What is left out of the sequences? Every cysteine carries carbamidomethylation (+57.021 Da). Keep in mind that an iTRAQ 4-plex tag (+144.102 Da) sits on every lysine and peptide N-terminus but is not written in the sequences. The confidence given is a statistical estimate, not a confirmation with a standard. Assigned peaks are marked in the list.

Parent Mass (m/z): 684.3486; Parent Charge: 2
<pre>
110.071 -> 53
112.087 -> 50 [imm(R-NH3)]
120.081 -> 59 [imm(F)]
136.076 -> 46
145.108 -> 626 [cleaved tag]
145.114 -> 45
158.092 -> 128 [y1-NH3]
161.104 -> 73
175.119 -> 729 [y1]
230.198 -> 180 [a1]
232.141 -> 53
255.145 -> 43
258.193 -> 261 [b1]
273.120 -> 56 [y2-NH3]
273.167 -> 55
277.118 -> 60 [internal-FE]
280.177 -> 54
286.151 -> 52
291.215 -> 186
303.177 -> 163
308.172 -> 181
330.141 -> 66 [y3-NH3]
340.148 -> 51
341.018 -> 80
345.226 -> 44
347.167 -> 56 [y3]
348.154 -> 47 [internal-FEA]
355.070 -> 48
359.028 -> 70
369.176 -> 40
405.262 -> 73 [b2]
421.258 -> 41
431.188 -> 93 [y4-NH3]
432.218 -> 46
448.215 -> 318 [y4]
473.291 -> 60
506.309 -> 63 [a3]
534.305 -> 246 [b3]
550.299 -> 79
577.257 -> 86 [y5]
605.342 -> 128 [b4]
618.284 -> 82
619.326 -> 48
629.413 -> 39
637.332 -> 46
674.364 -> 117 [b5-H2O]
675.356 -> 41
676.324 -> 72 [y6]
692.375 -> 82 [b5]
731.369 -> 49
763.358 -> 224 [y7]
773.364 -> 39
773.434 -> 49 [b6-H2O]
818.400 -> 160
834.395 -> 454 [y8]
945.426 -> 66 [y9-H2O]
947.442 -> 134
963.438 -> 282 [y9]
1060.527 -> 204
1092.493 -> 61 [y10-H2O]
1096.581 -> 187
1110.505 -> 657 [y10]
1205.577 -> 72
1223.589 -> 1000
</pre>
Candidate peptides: {"LFEASVETGDR": 0.99}
Calculated mass: 1366.6850 Da | Backbone bonds with an ion: 9 of 10 | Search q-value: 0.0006 | Neutral mass: 1366.683 Da

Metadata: Species of origin: Mus musculus. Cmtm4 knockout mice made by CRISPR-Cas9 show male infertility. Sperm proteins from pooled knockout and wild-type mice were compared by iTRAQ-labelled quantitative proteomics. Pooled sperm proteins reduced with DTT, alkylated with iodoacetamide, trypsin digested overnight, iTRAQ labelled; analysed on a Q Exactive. The sample: material: sperm; itraq mix: Cmtm4 knockout and wild type. Proteins were proteolysed with trypsin. The peptides were measured on Q Exactive.